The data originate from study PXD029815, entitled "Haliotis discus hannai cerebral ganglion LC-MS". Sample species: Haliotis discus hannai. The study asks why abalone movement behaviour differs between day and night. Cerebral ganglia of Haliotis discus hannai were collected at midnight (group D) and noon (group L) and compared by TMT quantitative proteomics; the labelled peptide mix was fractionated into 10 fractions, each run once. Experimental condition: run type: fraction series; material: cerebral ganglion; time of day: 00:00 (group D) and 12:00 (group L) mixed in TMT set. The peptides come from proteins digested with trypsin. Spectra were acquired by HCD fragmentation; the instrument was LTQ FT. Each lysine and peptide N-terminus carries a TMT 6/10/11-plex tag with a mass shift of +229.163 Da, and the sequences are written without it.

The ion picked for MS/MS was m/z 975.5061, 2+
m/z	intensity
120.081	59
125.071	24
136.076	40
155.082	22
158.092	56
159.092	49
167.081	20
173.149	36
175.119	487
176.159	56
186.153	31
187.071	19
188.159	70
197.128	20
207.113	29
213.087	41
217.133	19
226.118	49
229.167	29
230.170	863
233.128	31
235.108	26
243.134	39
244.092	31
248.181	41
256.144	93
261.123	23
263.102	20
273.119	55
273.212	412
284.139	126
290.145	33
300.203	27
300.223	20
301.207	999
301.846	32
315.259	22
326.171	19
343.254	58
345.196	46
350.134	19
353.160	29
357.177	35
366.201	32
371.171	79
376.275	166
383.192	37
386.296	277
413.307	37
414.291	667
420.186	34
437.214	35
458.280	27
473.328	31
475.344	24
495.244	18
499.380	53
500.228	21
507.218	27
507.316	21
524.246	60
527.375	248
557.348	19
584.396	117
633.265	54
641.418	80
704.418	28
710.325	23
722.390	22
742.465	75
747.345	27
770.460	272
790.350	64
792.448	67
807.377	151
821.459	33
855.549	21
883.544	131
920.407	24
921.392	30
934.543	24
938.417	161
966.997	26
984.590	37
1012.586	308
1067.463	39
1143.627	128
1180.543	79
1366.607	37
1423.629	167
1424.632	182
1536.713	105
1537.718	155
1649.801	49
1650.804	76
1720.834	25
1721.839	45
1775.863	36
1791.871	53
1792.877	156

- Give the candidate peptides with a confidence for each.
  1. AILGGELEMPWSFDR (99%)

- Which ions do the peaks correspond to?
  120.081 -> immonium F, 158.092 -> y1-NH3, 159.092 -> immonium W, 175.119 -> y1, 187.071 -> internal-GE, 207.113 -> internal-SF-CO, 230.170 -> intact tag, 235.108 -> internal-SF, 243.134 -> internal-EL, 244.092 -> internal-GGE, 256.144 -> internal-PW-CO, 263.102 -> internal-FD, 273.119 -> y2-NH3, 273.212 -> a1, 284.139 -> internal-PW, 290.145 -> y2, 301.207 -> b1, 350.134 -> internal-SFD, 353.160 -> internal-PWS-H2O, 357.177 -> internal-LGGE, 371.171 -> internal-PWS, 386.296 -> a2, 414.291 -> b2, 420.186 -> y3-NH3, 437.214 -> y3, 499.380 -> a3, 507.218 -> y4-NH3, 524.246 -> y4, 527.375 -> b3, 584.396 -> b4, 633.265 -> internal-PWSFD, 641.418 -> b5, 710.325 -> y5, 742.465 -> a6, 770.460 -> b6, 790.350 -> y6-NH3, 807.377 -> y6, 855.549 -> a7, 883.544 -> b7, 920.407 -> y7-H2O, 921.392 -> y7-NH3, 938.417 -> y7, 966.997 -> parent-NH3++, 984.590 -> a8, 1012.586 -> b8, 1067.463 -> y8, 1143.627 -> b9, 1180.543 -> y9, 1366.607 -> y11, 1423.629 -> y12, 1424.632 -> y12 isotope, 1536.713 -> y13, 1537.718 -> y13 isotope, 1649.801 -> y14, 1650.804 -> y14 isotope

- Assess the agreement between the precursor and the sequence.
  Since the calculated m/z is 975.5033, the error works out to +2.9 ppm.